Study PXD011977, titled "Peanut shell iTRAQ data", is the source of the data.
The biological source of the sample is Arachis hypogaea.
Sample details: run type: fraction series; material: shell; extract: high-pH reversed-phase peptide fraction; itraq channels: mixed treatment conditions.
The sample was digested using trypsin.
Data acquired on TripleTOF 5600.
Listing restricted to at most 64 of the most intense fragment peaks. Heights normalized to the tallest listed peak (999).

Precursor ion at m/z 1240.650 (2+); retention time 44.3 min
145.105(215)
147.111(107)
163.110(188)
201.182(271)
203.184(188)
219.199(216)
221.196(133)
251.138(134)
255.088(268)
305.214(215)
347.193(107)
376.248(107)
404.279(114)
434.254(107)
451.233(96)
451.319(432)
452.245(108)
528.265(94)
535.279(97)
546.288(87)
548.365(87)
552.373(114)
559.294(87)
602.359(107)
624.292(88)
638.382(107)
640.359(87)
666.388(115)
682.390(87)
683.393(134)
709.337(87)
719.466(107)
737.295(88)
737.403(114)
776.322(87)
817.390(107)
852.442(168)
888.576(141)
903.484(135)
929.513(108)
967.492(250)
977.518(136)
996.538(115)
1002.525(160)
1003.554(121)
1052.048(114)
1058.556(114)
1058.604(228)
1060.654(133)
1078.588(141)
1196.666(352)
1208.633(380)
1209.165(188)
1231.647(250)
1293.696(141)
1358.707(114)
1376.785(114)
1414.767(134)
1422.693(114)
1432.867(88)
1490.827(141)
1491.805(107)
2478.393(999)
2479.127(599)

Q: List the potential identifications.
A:
#1 [iTRAQ8plex]-M[Oxidation]TLADDVNLEEFVMTK[iTRAQ8plex] 99%

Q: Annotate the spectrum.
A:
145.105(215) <n/a>
147.111(107) <n/a>
163.110(188) <n/a>
201.182(271) <n/a>
203.184(188) <n/a>
219.199(216) <n/a>
221.196(133) <n/a>
251.138(134) <n/a>
255.088(268) <n/a>
305.214(215) <whole tag>
347.193(107) <n/a>
376.248(107) <n/a>
404.279(114) <n/a>
434.254(107) <n/a>
451.233(96) <n/a>
451.319(432) <y1>
452.245(108) <b1>
528.265(94) <n/a>
535.279(97) <b2-H2O>
546.288(87) <n/a>
548.365(87) <n/a>
552.373(114) <y2>
559.294(87) <n/a>
602.359(107) <n/a>
624.292(88) <n/a>
638.382(107) <a3>
640.359(87) <n/a>
666.388(115) <b3>
682.390(87) <n/a>
683.393(134) <y3>
709.337(87) <n/a>
719.466(107) <n/a>
737.295(88) <n/a>
737.403(114) <b4>
776.322(87) <n/a>
817.390(107) <n/a>
852.442(168) <b5>
888.576(141) <n/a>
903.484(135) <b6-CH4SO>
929.513(108) <y5>
967.492(250) <b6>
977.518(136) <n/a>
996.538(115) <n/a>
1002.525(160) <n/a>
1003.554(121) <n/a>
1052.048(114) <n/a>
1058.556(114) <n/a>
1058.604(228) <y6>
1060.654(133) <n/a>
1078.588(141) <n/a>
1196.666(352) <n/a>
1208.633(380) <precursor-CH4SO++>
1209.165(188) <n/a>
1231.647(250) <precursor-H2O++>
1293.696(141) <b9>
1358.707(114) <b10-CH4SO>
1376.785(114) <n/a>
1414.767(134) <y9>
1422.693(114) <b10>
1432.867(88) <n/a>
1490.827(141) <n/a>
1491.805(107) <n/a>
2478.393(999) <n/a>
2479.127(599) <n/a>

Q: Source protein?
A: AAA+ ATPase domain-containing protein (Ahy_A06g027839, A0A445CPZ1), residues 378 to 393; the same sequence is also encoded elsewhere (other genes: 1).